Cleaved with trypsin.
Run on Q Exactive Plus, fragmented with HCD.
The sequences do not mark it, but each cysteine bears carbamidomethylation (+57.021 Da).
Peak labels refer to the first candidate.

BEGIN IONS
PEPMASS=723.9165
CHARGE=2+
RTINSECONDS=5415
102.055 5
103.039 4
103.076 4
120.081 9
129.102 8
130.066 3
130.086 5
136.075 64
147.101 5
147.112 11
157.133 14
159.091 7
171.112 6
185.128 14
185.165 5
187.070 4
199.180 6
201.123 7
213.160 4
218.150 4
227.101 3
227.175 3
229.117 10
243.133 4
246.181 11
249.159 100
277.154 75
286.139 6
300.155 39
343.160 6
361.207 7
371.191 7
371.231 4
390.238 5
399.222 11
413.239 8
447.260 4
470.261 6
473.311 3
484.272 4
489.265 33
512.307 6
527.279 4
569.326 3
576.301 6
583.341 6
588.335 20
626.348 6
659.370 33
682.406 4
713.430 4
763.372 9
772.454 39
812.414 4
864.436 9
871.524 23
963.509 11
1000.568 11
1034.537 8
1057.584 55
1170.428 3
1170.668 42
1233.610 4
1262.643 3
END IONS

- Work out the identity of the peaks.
  147.112 y1+ | 246.181 y2+ | 361.207 y3+ | 489.265 y5+ | 588.335 y6+ | 659.370 y7+ | 772.454 y8+ | 871.524 y9+ | 1000.568 y10+ | 1057.584 y11+ | 1170.668 y12+ | 277.154 b2+ | 390.238 b3+ | 447.260 b4+ | 576.301 b5+ | 129.102 y1-H2O+ | 130.086 y1-NH3+ | 249.159 a2+ | 157.133 int. LA-CO | 171.112 int. LG | 185.128 int. LA | 185.165 int. VL-CO | 187.070 int. GE | 199.180 int. LL-CO | 201.123 int. EV-CO | 213.160 int. VL | 227.175 int. LL | 229.117 int. EV | 286.139 int. GEV | 300.155 int. LGE | 343.160 int. VGAD | 399.222 int. LGEV | 413.239 int. LLGE | 102.055 imm E | 136.075 imm Y

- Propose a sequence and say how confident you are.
  YLLGEVLAVGADVK (0.99)

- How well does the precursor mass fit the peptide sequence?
  Theoretical m/z = 723.9138, thus error = +3.8 ppm.

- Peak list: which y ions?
  y1, y2, y3, y5, y6, y7, y8, y9, y10, y11 and y12.

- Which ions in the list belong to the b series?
  b2, b3, b4 and b5.

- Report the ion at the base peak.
  m/z 249.159 represents a2+, namely the first 2 residues (YL), charge 1+, minus CO.